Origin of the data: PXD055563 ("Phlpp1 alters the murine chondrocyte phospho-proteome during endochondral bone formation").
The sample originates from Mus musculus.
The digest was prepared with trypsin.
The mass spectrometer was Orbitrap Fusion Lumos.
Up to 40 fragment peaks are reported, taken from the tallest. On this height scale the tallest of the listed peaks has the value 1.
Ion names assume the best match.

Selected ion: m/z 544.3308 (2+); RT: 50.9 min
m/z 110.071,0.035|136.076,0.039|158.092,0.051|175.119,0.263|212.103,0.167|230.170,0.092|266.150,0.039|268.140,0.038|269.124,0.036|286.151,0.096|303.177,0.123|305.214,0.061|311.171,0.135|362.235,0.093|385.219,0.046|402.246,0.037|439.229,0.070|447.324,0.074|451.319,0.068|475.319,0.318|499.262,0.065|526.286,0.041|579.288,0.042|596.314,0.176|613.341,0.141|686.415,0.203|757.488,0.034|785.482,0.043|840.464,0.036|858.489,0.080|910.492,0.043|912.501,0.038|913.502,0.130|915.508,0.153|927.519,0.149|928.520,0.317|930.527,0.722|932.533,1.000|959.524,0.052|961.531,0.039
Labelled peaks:
ion	m/z
y(1)-NH3	158.092
y(1)	175.119
y(2)-NH3	286.151
y(2)	303.177
whole tag	305.214
internal-PNV	311.171
b(1)	362.235
y(3)-NH3	385.219
y(3)	402.246
internal-PNVQ	439.229
a(2)	447.324
b(2)	475.319
y(4)-NH3	499.262
y(5)-NH3	596.314
y(5)	613.341
b(4)	686.415
a(5)	757.488
b(5)	785.482
Likeliest peptide: (tmtpro)-GLPNVQR, 0.99
Chemical formula: C41[13C]7H83N13[15N]2O13
Precursor mass error: +0.0 ppm
Source protein: Isocitrate dehydrogenase [NADP] cytoplasmic (Idh1, O88844)